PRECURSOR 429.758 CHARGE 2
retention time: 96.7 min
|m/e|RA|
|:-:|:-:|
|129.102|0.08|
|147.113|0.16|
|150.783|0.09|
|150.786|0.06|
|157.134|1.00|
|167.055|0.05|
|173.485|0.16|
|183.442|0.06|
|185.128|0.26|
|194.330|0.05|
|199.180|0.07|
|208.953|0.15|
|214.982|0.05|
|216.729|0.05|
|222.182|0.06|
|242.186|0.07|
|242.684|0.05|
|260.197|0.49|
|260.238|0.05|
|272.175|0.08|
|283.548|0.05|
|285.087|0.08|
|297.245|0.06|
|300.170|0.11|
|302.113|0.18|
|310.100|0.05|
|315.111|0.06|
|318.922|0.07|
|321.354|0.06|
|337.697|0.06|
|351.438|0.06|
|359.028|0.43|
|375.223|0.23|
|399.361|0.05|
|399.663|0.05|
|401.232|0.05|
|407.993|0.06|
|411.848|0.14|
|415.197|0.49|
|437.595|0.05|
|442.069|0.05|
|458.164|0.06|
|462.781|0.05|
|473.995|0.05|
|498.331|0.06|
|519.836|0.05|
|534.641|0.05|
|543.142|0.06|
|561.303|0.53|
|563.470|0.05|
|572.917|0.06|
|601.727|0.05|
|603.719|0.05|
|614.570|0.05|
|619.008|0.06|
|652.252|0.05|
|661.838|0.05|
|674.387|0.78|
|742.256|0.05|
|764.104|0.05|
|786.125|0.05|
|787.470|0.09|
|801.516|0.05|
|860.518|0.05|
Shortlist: {"ALLWDLK": 0.99}
Formula: C42H67N9O10 | Calculated monoisotopic mass: 857.5011 Da | Share of listed intensity explained: 58% | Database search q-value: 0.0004 | Protein match: Hydroxyproline-rich glycoprotein (CHLRE_02g089500v5, A0A2K3E166) | Position in protein: 54-60 | Taxon: Chlamydomonas reinhardtii | Measured neutral mass: 857.501 Da
Assignments: a2 at 157.134; y5 at 674.387; y4 at 561.303; y2 at 260.197; LWD internal at 415.197; b2 at 185.128; y3 at 375.223; WD internal at 302.113; y1 at 147.113; LW internal at 300.170; y6 at 787.470; LW-CO internal at 272.175; y1-H2O at 129.102; y2-H2O at 242.186; y5++ at 337.697

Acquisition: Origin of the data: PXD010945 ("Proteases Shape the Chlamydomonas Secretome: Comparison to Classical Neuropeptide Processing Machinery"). Sample origin: Chlamydomonas reinhardtii. Digestion enzyme: trypsin. Measured on Orbitrap Fusion.